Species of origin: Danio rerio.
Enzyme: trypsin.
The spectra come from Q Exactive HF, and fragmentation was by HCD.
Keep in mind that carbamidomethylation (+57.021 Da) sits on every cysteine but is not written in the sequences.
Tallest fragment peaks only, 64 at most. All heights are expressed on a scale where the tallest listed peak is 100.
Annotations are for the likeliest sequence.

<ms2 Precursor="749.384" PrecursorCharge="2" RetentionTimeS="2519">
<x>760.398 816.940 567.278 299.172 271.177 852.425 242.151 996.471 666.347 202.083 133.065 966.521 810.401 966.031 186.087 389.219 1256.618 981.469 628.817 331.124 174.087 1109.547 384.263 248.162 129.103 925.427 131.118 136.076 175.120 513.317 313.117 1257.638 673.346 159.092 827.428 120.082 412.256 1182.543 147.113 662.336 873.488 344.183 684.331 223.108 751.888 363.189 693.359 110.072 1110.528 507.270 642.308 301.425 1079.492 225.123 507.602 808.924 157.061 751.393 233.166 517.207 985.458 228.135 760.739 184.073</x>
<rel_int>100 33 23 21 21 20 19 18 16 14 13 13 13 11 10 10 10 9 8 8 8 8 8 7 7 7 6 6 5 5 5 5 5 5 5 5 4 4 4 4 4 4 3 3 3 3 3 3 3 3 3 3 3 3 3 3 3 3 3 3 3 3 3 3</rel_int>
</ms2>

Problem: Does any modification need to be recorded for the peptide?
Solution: The answer is no.

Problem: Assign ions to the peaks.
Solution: y1 (175.120) | y4 (513.317) | y5 (673.346) | y6 (810.401) | y7 (925.427) | y8 (996.471) | y9 (1109.547) | y10 (1256.618) | y10++ (628.817) | b2 (242.151) | b3 (389.219) | b8 (985.458) | b11++ (662.336) | y2-NH3 (271.177) | y11-NH3++ (684.331) | b2-NH3 (225.123) | immonium H (110.072) | immonium F (120.082)

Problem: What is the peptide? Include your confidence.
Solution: LQFIADHCPQLR
Confidence in the match: very strong

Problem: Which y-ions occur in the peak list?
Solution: y1, y4, y5, y6, y7, y8, y9 and y10.

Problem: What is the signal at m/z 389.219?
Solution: The peak at m/z 389.219 comes from b3, that is, the first 3 residues (LQF), charge 1+.